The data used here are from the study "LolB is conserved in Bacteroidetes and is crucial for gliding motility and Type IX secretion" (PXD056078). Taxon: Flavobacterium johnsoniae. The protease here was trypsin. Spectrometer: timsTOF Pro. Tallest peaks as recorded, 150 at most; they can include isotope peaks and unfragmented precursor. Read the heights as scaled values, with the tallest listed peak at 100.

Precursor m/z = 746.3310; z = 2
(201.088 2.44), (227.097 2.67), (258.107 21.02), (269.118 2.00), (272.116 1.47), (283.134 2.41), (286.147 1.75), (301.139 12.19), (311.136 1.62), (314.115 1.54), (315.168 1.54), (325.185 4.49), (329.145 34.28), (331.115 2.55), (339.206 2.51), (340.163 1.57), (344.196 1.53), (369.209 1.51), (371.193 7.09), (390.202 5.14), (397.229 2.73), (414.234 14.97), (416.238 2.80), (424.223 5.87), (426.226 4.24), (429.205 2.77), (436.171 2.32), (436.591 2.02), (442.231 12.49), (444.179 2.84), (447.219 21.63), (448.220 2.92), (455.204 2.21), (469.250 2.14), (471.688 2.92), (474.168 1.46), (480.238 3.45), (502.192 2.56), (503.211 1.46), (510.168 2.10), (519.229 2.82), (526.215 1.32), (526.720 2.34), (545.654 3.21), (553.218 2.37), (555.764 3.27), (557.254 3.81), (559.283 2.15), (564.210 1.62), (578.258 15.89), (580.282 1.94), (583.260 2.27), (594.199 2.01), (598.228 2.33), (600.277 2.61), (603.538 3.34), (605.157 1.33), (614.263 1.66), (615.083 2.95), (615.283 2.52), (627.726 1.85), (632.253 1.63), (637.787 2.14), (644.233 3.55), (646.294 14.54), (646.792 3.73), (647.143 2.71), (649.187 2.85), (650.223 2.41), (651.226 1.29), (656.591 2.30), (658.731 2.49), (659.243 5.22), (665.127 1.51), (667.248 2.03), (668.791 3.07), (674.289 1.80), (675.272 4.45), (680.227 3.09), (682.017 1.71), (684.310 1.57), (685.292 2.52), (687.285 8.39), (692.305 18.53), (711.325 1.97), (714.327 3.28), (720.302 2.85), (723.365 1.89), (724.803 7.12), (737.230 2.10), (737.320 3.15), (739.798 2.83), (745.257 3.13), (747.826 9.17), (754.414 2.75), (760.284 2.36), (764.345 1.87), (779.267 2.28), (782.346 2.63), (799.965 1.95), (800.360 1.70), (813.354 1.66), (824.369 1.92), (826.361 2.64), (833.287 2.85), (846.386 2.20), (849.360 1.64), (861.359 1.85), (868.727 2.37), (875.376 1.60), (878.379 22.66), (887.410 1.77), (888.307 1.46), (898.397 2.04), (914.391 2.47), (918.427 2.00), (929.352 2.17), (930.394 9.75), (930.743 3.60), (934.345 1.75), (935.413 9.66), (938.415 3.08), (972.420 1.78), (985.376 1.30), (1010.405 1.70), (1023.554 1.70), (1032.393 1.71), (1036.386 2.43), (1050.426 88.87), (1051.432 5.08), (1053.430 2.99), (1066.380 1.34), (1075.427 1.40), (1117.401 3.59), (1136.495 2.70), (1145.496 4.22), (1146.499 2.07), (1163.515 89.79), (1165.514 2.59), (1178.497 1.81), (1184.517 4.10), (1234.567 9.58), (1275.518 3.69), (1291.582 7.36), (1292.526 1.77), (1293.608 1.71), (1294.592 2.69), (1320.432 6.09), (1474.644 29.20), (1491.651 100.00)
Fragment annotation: 390.20 y4, 447.22 y5, 578.26 y6, 692.31 y7, 878.38 y8, 935.41 y9, 1050.43 y10, 1163.52 y11, 1234.57 y12, 1291.58 y13, 646.29 y13^2, 201.09 b2, 258.11 b3, 329.15 b4, 442.23 b5, 557.25 b6, 800.36 b8, 914.39 b9, 315.17 y3-18, 429.21 y5-18, 674.29 y7-18, 675.27 y7-17, 861.36 y8-17, 1145.50 y11-18, 637.79 y13-17^2, 311.14 b4-18, 424.22 b5-18, 782.35 b8-18, 414.23 a5, 737.32 p-18^2, 1491.65 p, 371.19 int(EGAL), 448.22 y5 M+1, 646.79 y13^2 M+1, 1051.43 y10 M+1, 1146.50 y11-18 M+1
Best candidate: AEGALN[+0.9840]GWNMGGDAK
Chance of being right: 99%
Not ruled out: none in contention
Modifications: deamidation on N6
Calculated mass: 1490.6460 Da
Precursor mass error: +1.0 ppm
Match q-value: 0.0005
Order not fixed by the main ion series: A1-E2, G12-K15